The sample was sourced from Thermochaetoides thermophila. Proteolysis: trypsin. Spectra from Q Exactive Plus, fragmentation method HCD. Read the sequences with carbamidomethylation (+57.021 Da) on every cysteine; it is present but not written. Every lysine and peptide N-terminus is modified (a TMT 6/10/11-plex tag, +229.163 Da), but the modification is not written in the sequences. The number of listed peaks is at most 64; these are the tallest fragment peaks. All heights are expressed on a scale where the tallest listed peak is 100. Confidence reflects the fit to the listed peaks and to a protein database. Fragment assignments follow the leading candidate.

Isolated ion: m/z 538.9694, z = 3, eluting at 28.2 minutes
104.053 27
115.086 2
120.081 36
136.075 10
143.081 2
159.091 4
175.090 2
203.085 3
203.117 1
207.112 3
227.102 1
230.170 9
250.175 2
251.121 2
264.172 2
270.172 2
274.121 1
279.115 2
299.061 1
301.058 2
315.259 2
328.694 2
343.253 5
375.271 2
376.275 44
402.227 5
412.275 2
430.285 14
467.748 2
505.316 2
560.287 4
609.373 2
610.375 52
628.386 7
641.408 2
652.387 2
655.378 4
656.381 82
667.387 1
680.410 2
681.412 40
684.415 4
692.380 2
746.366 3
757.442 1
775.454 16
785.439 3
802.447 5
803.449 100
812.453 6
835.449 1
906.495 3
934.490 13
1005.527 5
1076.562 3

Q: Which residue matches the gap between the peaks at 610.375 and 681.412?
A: Peak-to-peak difference 71.037; matches alanine (A), residue mass 71.037.

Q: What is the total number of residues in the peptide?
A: 10 residues long.

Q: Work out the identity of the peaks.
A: 376.275: y1 +K; 270.172: y2++ +Y; 610.375: y3 +A; 681.412: y4 +A; 812.453: y5 +M; 343.253: b1 +L; 430.285: b2 +S; 656.381: b4 +PE; 803.449: b5 +F; 934.490: b6 +M; 1005.527: b7 +A; 1076.562: b8 +A; 412.275: b2-H2O; 785.439: b5-H2O; 315.259: a1; 628.386: a4; 775.454: a5; 906.495: a6; 115.086: AA-CO internal; 143.081: AA internal; 175.090: MA-CO internal; 203.085: MA internal; 227.102: PE internal; 251.121: FM-CO internal; 274.121: MAA internal; 279.115: FM internal; 104.053: imm. M; 120.081: imm. F; 136.075: imm. Y; 230.170: cleaved tag

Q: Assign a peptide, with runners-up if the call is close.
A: LSPEFMAAYK, probability 0.99

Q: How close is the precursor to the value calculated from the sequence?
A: Theoretical m/z 538.9704; mass error -1.8 ppm.

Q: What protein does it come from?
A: Eukaryotic translation initiation factor 3 subunit H (CTHT_0031570, G0S4M8, Chaetomium thermophilum), residues 358 to 367.

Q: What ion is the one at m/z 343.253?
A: The peak at m/z 343.253 is b1: the first residue (L), charge 1+.